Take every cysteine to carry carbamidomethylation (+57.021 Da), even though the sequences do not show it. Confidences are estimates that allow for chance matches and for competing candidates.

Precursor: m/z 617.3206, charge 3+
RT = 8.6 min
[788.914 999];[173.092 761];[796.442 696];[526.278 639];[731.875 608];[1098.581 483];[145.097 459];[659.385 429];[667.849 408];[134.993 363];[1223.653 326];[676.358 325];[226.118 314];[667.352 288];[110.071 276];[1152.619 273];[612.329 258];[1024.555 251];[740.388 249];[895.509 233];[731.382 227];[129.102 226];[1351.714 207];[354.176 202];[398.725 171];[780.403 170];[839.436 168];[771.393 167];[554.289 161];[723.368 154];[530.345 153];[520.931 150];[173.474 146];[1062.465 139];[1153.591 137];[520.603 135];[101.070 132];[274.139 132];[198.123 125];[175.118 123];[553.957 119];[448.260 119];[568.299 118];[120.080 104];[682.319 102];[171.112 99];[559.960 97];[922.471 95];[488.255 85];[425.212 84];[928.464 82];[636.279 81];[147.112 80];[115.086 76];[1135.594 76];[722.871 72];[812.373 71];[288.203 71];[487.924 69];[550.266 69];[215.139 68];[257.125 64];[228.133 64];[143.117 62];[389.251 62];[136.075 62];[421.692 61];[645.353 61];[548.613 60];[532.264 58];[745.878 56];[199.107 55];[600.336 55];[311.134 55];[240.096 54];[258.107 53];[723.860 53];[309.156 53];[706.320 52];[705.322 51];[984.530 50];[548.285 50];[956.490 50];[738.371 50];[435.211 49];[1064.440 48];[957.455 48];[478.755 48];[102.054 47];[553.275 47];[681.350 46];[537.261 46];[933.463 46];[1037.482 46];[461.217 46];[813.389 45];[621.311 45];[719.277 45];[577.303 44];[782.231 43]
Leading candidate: TATPQQAQEVHEK[GG]LR, confident, 99%
Mods: a diglycine remnant of ubiquitin on K13; Formula: C77H128N26O27; Calculated mass: 1848.9442 Da; Precursor mass error: -2.3 ppm; Explained intensity: 68%; Bonds covered: 13 of 14; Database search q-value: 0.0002; Protein: Triosephosphate isomerase (Tpi1, P17751); Residues: 176-190; Organism: Mus musculus; Measured neutral mass: 1848.940 Da; Residues the ladder does not order: T1-A2
Matched peaks: {"788.91": "y12 2+", "173.09": "b2", "796.44": "y5", "526.28": "y12 3+", "731.88": "y11-NH3 2+", "145.10": "a2", "659.39": "y4", "667.85": "y10-NH3 2+", "1223.65": "y9", "676.36": "y10 2+", "226.12": "internal-PQ", "667.35": "y10-H2O 2+", "110.07": "imm(H)", "1152.62": "y8", "612.33": "y9 2+", "1024.56": "y7", "740.39": "y11 2+", "895.51": "y6", "731.38": "y11-H2O 2+", "1351.71": "y10", "354.18": "internal-PQQ", "398.73": "y5 2+", "780.40": "y12-NH3 2+", "839.44": "y13 2+", "530.35": "y3", "101.07": "imm(Q)", "274.14": "b3", "198.12": "internal-PQ-CO", "175.12": "y1", "448.26": "y6 2+", "568.30": "y8-NH3 2+", "682.32": "internal-PQQAQE", "171.11": "internal-TP-CO", "559.96": "y13 3+", "425.21": "internal-PQQA", "1135.59": "y8-NH3", "288.20": "y2", "257.13": "internal-QQ", "199.11": "internal-TP", "240.10": "internal-QE-H2O", "258.11": "internal-QE", "102.05": "imm(E)", "553.28": "internal-PQQAQ", "1037.48": "b10-NH3"}

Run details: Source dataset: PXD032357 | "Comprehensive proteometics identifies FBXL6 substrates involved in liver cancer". Source organism: Mus musculus. Sample details: material: liver tissue; health: hepatocellular carcinoma. The proteins were cleaved with trypsin. MS/MS on Orbitrap Fusion, fragmentation by HCD.